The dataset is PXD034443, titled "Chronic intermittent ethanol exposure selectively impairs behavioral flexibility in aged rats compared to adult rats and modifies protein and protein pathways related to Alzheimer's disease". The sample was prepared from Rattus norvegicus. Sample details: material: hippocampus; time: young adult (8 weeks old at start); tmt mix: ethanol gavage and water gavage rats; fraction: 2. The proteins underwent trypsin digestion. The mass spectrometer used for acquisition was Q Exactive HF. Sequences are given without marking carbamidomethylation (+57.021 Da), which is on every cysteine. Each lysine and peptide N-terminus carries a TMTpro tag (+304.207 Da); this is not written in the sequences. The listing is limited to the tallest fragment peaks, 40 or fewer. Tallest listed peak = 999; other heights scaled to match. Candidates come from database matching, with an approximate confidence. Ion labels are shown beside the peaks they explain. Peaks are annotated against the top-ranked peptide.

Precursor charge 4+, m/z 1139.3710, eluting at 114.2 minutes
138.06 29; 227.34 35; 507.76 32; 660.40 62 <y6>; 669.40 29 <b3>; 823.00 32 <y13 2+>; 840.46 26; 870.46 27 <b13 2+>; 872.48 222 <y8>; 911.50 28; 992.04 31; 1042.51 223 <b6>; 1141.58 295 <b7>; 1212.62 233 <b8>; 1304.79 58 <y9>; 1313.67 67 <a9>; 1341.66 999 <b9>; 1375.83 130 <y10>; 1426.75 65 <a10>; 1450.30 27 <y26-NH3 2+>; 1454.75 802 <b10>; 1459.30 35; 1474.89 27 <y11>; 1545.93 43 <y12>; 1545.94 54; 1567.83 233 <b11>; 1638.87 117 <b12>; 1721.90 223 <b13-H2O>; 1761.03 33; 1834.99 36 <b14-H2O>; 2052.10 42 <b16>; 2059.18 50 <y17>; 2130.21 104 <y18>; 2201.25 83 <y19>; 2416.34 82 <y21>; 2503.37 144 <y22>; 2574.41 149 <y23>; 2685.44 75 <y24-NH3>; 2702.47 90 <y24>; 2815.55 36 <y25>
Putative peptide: QVHDEEVAELLATLQASSQAAAEVDVAVAKPDLTSALR
Estimated probability: 0.98
Not ruled out: none found
Elemental formula: C185[13C]14H331N49[15N]4O67
Precursor mass error: +1.6 ppm
Bonds covered: 23 of 37
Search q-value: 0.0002
Protein match: Alpha-internexin (Ina, P23565)
Protein positions: 229-266
Organism: Rattus norvegicus
Stretches of unproven order: Q1-H3, D4-E6, S18-Q19, A22-D25, P31-D32, L33-R38